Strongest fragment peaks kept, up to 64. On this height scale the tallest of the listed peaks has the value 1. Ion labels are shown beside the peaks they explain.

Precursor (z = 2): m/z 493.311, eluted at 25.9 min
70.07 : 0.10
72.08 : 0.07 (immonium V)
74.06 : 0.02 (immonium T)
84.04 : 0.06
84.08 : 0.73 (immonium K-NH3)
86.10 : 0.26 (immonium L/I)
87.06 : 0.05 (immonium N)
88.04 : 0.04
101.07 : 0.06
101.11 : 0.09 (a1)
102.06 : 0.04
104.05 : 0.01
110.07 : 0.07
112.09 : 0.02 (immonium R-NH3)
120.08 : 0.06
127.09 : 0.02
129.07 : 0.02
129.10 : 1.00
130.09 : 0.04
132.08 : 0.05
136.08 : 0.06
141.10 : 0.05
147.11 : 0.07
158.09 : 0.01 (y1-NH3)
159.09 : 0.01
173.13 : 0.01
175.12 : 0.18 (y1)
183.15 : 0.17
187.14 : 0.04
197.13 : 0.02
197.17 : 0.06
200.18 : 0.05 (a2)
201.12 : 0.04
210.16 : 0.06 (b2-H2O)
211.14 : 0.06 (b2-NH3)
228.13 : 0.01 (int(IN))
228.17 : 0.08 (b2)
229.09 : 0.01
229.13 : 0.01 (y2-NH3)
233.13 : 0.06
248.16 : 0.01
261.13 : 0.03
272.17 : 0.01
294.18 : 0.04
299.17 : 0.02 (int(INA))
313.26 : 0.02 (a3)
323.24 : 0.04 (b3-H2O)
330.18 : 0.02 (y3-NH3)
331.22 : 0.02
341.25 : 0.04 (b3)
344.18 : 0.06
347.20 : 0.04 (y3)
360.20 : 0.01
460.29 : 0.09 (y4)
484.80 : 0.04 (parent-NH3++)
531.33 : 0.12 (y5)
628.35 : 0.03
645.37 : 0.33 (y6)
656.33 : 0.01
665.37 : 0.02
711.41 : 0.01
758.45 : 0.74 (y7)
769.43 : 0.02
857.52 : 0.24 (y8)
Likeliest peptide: KVINALTAR, 99%
Modified residues: none; Cleavages seen: 7 of 8; Protein's organism: Dreissena polymorpha; Measured neutral mass: 984.607 Da

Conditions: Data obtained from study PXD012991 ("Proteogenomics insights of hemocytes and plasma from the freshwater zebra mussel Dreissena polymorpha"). Organism(s): Dreissena polymorpha. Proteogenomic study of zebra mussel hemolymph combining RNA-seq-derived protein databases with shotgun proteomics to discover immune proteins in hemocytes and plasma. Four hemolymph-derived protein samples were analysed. Enzyme: trypsin. Analysis was carried out on Q Exactive.